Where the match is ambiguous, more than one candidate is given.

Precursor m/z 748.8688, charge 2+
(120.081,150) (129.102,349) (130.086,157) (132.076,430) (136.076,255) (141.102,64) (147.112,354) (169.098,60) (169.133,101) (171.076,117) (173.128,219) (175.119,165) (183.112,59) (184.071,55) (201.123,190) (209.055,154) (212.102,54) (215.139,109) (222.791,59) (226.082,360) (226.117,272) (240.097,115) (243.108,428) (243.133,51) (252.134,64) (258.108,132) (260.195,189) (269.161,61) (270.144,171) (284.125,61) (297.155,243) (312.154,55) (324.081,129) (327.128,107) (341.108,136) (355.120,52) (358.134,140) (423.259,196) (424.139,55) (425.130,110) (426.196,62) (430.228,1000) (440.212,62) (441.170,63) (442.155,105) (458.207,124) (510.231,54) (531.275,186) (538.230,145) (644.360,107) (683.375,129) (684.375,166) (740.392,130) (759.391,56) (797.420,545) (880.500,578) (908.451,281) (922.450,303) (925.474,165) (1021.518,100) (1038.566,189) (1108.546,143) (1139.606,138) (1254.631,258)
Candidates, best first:
  NQDTLQGGPYYLK	99%
Monoisotopic mass: 1495.7307 Da; Error: -5.1 ppm; Intensity explained: 41%; Source protein: Ubiquitin carboxyl-terminal hydrolase 40 (Usp40, Q8BWR4); Protein's organism: Mus musculus; Neutral mass: 1495.723 Da
Peak annotations: 147.112 y1, 260.195 y2, 423.259 y3, 683.375 y5, 740.392 y6, 797.420 y7, 925.474 y8, 1038.566 y9, 1139.606 y10, 1254.631 y11, 243.108 b2, 358.134 b3, 129.102 y1-H2O, 130.086 y1-NH3, 908.451 y8-NH3, 226.082 b2-NH3, 341.108 b3-NH3, 441.170 b4-H2O, 442.155 b4-NH3, 212.102 GGP internal, 136.076 Imm-Y

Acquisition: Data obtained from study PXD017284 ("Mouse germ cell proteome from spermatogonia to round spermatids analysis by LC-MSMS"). Sample: Mus musculus. Experimental condition: material: male germ cells; fraction: fraction 2. Protease: trypsin. The mass spectrometer used was Q Exactive HF, with HCD as the fragmentation method.